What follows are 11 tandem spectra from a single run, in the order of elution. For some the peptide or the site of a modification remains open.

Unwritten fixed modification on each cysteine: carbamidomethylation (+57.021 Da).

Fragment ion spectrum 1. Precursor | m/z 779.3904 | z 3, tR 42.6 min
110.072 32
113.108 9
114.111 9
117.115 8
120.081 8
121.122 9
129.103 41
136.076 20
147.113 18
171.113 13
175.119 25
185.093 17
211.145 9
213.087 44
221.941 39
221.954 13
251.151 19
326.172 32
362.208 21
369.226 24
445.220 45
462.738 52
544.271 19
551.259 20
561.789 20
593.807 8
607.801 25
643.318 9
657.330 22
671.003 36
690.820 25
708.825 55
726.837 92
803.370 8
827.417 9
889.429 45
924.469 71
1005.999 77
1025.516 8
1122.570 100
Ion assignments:
175.119,y(1)
369.226,y(3)
827.417,y(7)
924.469,y(8)
462.738,y(8)²⁺
1025.516,y(9)
1122.570,y(10)
561.789,y(10)²⁺
643.318,y(11)²⁺
1005.999,y(17)²⁺
671.003,y(17)³⁺
211.145,b(2)
326.172,b(3)
607.801,b(10)²⁺
185.093,PS internal
213.087,PD internal
110.072,Imm-H
136.076,Imm-Y
Leading candidate: IPDPPKHEHYPTPSGWQPPR
Reliability: 90%

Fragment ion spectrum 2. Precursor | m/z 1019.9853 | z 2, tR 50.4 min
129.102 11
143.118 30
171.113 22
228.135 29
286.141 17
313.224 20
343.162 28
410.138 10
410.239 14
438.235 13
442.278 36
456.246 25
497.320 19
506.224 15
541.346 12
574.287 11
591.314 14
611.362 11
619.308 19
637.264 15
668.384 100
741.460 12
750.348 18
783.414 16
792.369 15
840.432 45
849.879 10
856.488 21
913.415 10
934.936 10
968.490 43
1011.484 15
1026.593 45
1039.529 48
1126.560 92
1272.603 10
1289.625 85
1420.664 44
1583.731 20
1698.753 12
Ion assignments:
497.320,y(4)
611.362,y(6)
668.384,y(7)
783.414,y(8)
840.432,y(9)
968.490,y(10)
1039.529,y(11)
1126.560,y(12)
1289.625,y(13)
1420.664,y(14)
1583.731,y(15)
792.369,y(15)²⁺
1698.753,y(16)
849.879,y(16)²⁺
934.936,y(18)²⁺
171.113,b(2)
228.135,b(3)
456.246,b(5)
619.308,b(6)
750.348,b(7)
913.415,b(8)
129.102,y(1)-H2O
1272.603,y(13)-NH3
438.235,b(5)-H2O
143.118,a(2)
591.314,a(6)
286.141,GLD internal
343.162,GGLD internal
410.138,DYM internal
Leading candidate: LGGLDYMYSAQGN[+0.9840]GGGPPRK
Reliability: 99%

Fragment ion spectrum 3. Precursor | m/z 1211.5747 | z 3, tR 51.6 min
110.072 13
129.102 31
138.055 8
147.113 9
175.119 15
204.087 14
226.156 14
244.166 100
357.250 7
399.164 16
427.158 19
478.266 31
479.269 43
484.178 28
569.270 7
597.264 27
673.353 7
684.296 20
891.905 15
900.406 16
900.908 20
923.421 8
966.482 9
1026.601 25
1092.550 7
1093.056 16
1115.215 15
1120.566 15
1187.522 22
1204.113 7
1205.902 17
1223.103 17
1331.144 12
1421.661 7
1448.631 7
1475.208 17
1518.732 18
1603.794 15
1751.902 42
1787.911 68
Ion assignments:
147.113,y(1)
244.166,y(2)
357.250,y(3)
1092.550,y(21)²⁺
1223.103,y(24)²⁺
1331.144,y(26)²⁺
427.158,b(4)
484.178,b(5)
597.264,b(6)
684.296,b(7)
1187.522,b(12)
1448.631,b(15)
1421.661,b(29)²⁺
129.102,y(1)-H2O
226.156,y(2)-H2O
399.164,a(4)
569.270,a(6)
110.072,Imm-H
1093.056,y(21)²⁺ iso1
Leading candidate: SDSHGLSSSLTDSSSPGVGASCRPSSQPIMSQSLPK isolated at M+1
Reliability: 90%

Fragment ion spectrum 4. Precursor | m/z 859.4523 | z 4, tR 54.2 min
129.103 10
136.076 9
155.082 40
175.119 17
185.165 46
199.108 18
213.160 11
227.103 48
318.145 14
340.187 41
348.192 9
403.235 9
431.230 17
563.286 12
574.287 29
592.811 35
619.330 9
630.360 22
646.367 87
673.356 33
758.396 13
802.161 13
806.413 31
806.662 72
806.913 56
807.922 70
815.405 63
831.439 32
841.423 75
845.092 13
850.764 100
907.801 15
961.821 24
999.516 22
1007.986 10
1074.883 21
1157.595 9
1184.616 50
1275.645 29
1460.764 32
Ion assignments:
1007.986,y(17)²⁺
1275.645,y(22)²⁺
850.764,y(22)³⁺
961.821,y(25)³⁺
999.516,y(26)³⁺
1074.883,y(28)³⁺
806.413,y(28)⁴⁺
213.160,b(2)
129.103,y(1)-H2O
318.145,y(3)-NH3
185.165,a(2)
340.187,PEL internal
348.192,LYA internal
431.230,YAVP internal
574.287,PELYA internal
673.356,PELYAV internal
136.076,Imm-Y
806.662,y(28)⁴⁺ iso1
806.913,y(28)⁴⁺ iso2
Leading candidate: LVPELYAVPPNKVDEEYKNPHTVDRVPMGK
Reliability: 60%

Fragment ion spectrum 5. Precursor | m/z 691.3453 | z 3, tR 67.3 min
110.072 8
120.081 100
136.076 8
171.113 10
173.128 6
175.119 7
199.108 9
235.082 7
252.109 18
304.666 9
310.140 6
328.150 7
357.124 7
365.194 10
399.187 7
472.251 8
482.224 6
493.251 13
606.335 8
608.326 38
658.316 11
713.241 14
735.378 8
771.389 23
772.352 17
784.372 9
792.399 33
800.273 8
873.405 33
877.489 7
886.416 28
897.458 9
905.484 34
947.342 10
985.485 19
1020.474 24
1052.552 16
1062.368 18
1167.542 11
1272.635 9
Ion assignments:
472.251,y(4)
658.316,y(6)
772.352,y(7)
873.405,y(8)
1020.474,y(9)
1167.542,y(10)
252.109,b(2)
365.194,b(3)
493.251,b(4)
606.335,b(5)
735.378,b(6)
792.399,b(7)
905.484,b(8)
1052.552,b(9)
235.082,b(2)-NH3
877.489,a(8)
171.113,GL internal
110.072,Imm-H
120.081,Imm-F
Leading candidate: NHLQLEGLFFTNGEHTSK
Reliability: 90%

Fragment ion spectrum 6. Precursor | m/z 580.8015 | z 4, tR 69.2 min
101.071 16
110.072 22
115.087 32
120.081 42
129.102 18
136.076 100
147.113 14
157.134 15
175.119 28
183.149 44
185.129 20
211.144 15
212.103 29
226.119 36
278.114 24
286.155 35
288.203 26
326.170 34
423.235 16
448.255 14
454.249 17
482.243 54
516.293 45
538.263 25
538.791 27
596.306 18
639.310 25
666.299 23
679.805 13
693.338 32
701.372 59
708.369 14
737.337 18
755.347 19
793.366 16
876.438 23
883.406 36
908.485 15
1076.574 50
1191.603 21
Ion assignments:
175.119,y(1)
708.369,y(5)
908.485,y(7)
1076.574,y(9)
538.791,y(9)²⁺
1191.603,y(10)
596.306,y(10)²⁺
701.372,y(12)²⁺
482.243,b(5)
693.338,b(7)
454.249,a(5)
326.170,PID internal
101.071,Imm-Q
120.081,Imm-F
Leading candidate: PMGPVPNPQPIDPASLEEFKR isolated at M+1
Reliability: 90%

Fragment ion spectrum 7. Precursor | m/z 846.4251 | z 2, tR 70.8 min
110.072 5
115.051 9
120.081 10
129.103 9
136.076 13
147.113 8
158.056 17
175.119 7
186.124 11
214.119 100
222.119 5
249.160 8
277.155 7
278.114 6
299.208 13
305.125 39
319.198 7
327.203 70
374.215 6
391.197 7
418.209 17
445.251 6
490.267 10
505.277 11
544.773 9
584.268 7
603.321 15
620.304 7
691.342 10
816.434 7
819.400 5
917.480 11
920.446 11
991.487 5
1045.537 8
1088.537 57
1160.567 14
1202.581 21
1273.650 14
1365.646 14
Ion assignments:
147.113,y(1)
319.198,y(3)
505.277,y(4)
620.304,y(5)
691.342,y(6)
819.400,y(7)
920.446,y(8)
991.487,y(9)
1088.537,y(10)
544.773,y(10)²⁺
1202.581,y(11)
1365.646,y(12)
115.051,b(1)
214.119,b(2)
327.203,b(3)
490.267,b(4)
129.103,y(1)-H2O
186.124,a(2)
299.208,a(3)
249.160,IY-CO internal
277.155,IY internal
278.114,YN internal
391.197,IYN internal
584.268,PATQAD internal
136.076,Imm-Y
Leading candidate: [+43.0058]-AVIYNPATQADWTAK
Reliability: 99%

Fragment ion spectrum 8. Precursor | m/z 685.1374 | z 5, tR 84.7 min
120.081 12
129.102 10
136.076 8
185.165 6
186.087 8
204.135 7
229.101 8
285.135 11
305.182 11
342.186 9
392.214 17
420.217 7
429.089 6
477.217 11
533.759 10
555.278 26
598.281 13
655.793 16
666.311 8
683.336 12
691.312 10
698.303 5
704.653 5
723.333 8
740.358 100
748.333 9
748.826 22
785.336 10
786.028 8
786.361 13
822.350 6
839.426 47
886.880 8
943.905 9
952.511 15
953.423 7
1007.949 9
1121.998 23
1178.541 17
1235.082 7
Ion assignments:
204.135,y(2)
305.182,y(3)
392.214,y(4)
555.278,y(5)
683.336,y(6)
740.358,y(7)
839.426,y(8)
420.217,y(8)²⁺
952.511,y(9)
285.135,b(2)
698.303,b(5)
785.336,b(6)
953.423,b(8)
477.217,b(8)²⁺
533.759,b(9)²⁺
598.281,b(10)²⁺
655.793,b(11)²⁺
691.312,b(12)²⁺
748.826,b(13)²⁺
886.880,b(15)²⁺
943.905,b(16)²⁺
1007.949,b(17)²⁺
704.653,b(18)³⁺
1121.998,b(19)²⁺
748.333,b(19)³⁺
1178.541,b(20)²⁺
786.028,b(20)³⁺
1235.082,b(21)²⁺
129.102,y(1)-H2O
666.311,y(6)-NH3
723.333,y(7)-NH3
186.087,GQ internal
229.101,PM internal
342.186,PMI internal
120.081,Imm-F
136.076,Imm-Y
786.361,b(20)³⁺ iso1
Leading candidate: FHEFHSPALEDADFENKPMILLVGQYSTGK isolated at M+1
Reliability: 90%

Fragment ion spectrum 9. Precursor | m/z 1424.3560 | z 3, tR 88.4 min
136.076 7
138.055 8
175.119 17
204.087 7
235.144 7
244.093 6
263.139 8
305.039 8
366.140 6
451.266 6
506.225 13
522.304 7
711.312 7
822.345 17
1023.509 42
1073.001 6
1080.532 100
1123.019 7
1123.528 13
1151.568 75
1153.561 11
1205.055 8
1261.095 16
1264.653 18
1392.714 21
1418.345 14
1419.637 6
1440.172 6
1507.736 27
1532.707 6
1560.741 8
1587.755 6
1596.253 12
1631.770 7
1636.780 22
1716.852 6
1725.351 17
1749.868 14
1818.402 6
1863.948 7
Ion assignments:
175.119,y(1)
451.266,y(3)
522.304,y(4)
1023.509,y(9)
1080.532,y(10)
1151.568,y(11)
1264.653,y(12)
1392.714,y(13)
1507.736,y(14)
1636.780,y(15)
1749.868,y(16)
1725.351,y(31)²⁺
263.139,b(2)
506.225,b(4)
822.345,b(7)
1419.637,b(12)
1205.055,b(21)²⁺
1440.172,b(25)²⁺
1560.741,b(27)²⁺
1596.253,b(28)²⁺
1587.755,b(28)-NH3²⁺
235.144,a(2)
1418.345,p-H2O³⁺
244.093,QD internal
136.076,Imm-Y
Leading candidate: VYQDMGQPLSHYLVSSSHN[+0.9840]TYLLEDQLAGPSSTEAYIR
Reliability: 60%
Other contenders: VYQDMGQPLSHYLVSSSHNTYLLEDQLAGPSSTEAYIR isolated at M+1 30%
The 1 Da shift has two readings: isotope or deamidation.

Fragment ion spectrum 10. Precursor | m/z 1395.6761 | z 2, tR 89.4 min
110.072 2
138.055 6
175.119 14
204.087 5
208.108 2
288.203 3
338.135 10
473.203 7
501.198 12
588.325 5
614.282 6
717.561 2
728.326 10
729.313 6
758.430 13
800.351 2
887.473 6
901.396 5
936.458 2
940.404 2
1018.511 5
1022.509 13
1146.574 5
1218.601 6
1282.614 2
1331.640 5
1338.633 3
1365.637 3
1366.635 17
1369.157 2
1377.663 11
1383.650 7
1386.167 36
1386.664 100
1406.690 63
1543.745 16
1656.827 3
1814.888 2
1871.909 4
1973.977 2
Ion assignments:
175.119,y(1)
288.203,y(2)
588.325,y(4)
758.430,y(6)
887.473,y(7)
1018.511,y(8)
1146.574,y(9)
1406.690,y(11)
1543.745,y(12)
1656.827,y(13)
1814.888,y(15)
1871.909,y(16)
936.458,y(16)²⁺
1022.509,y(18)²⁺
1282.614,y(22)²⁺
1383.650,b(13)
208.108,b(2)-H2O
338.135,b(3)-NH3
501.198,b(4)-NH3
614.282,b(5)-NH3
728.326,b(6)-H2O
729.313,b(6)-NH3
800.351,b(7)-NH3
901.396,b(8)-NH3
1365.637,b(13)-H2O
1366.635,b(13)-NH3
1386.167,p-H2O²⁺
1386.664,p-NH3²⁺
110.072,Imm-H
Leading candidate: QPEYLDATGGTLHPYQMEGLNWLR isolated at M+1
Reliability: 90%

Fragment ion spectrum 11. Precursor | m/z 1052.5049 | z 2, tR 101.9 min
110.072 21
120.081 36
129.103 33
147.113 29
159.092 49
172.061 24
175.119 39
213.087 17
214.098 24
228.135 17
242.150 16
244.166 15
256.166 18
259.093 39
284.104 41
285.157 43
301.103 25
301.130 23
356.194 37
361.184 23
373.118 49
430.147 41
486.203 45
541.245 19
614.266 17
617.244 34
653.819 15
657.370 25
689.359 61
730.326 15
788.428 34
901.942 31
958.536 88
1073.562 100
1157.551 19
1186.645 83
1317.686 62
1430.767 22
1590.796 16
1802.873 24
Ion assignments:
175.119,y(1)
361.184,y(3)
689.359,y(6)
788.428,y(7)
958.536,y(9)
1073.562,y(10)
1186.645,y(11)
1317.686,y(12)
1430.767,y(13)
1590.796,y(14)
1802.873,y(16)
901.942,y(16)²⁺
301.130,b(2)
284.104,b(2)-NH3
213.087,PD internal
242.150,QL internal
373.118,PDC internal
486.203,PDCL internal
617.244,PDCLM internal
730.326,PDCLMI internal
159.092,Imm-W
Leading candidate: WNPDCLMIDGLVSQLGER isolated at M+1
Reliability: 90%

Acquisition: Sample species: Homo sapiens. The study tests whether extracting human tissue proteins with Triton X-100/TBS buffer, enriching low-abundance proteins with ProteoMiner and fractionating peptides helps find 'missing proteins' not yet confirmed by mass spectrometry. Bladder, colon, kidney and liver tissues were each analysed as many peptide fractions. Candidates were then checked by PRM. Recorded for this sample: material: kidney tissue; method: LC-MS/MS, Q Exactive HF. Digestion protease: trypsin. MS2 fragmentation method: HCD.